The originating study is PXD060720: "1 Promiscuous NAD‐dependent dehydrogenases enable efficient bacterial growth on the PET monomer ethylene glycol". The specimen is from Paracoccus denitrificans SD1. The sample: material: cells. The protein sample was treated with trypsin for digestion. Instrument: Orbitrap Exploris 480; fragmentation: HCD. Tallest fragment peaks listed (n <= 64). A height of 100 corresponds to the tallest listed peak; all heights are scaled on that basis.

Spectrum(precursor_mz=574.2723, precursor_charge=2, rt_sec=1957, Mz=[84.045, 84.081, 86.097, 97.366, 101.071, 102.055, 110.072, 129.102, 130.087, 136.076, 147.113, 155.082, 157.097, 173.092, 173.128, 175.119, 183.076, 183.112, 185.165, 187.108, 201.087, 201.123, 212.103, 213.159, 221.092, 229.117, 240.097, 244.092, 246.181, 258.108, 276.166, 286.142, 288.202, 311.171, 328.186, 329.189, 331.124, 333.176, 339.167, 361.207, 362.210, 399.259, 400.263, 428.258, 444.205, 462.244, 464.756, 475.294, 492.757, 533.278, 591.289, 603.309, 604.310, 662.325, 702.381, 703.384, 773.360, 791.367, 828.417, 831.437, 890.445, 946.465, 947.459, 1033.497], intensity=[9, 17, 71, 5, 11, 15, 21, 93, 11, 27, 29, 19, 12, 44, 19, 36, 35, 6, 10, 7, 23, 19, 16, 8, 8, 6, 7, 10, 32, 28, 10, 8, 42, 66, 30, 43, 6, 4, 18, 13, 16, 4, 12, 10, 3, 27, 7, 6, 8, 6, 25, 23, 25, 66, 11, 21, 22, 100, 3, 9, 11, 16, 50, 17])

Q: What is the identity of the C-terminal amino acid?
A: Arginine [R].

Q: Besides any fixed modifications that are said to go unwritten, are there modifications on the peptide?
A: Negative.

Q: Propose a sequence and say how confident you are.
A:
1. EAGVEAEWTR	99%

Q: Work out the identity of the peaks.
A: y6 (791.37); y5 (662.33); y8 (947.46); a2 (173.09); y1 (175.12); b2-H2O (183.08); b3 (258.11); y3 (462.24); y4 (591.29); b2 (201.09); y6-H2O (773.36); b4-H2O (339.17); a1 (102.06); y7 (890.45); y2 (276.17); immonium E-H2O (84.05); int. GVE (286.14); b3-H2O (240.10)